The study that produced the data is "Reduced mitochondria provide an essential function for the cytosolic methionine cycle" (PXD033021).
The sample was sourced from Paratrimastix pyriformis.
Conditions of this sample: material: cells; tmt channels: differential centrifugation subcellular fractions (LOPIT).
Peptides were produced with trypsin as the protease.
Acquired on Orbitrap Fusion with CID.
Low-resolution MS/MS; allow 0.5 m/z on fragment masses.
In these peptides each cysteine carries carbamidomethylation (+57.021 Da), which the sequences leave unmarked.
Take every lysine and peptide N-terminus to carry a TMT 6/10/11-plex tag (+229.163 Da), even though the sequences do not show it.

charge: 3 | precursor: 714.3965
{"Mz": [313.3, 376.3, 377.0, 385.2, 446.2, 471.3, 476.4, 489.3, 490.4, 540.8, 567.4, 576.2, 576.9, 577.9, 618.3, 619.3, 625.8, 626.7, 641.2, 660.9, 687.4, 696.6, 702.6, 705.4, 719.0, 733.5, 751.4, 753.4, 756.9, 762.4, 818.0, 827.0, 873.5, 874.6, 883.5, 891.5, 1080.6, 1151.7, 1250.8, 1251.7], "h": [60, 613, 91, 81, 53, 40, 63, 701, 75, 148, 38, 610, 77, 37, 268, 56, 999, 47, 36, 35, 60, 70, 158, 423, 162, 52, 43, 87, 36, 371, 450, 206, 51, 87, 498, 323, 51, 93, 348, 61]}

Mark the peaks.
mz,ion
376.3,y1
446.2,y5(2+)
471.3,y2-H2O
489.3,y2
490.4,y2 iso1
540.8,b8(2+)
567.4,b9-H2O(2+)
576.2,b9(2+)
618.3,y3
619.3,y3 iso1
625.8,b10(2+)
705.4,y4
719.0,b11(2+)
733.5,b5-H2O
751.4,b5
753.4,b12-H2O(2+)
762.4,b12(2+)
818.0,b13-H2O(2+)
827.0,b13(2+)
873.5,y5-H2O
891.5,y5
1080.6,b8
1151.7,b9
1250.8,b10
1251.7,b10 iso1

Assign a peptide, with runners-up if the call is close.
FVGSMSLEAVWSELK (confident, 99%)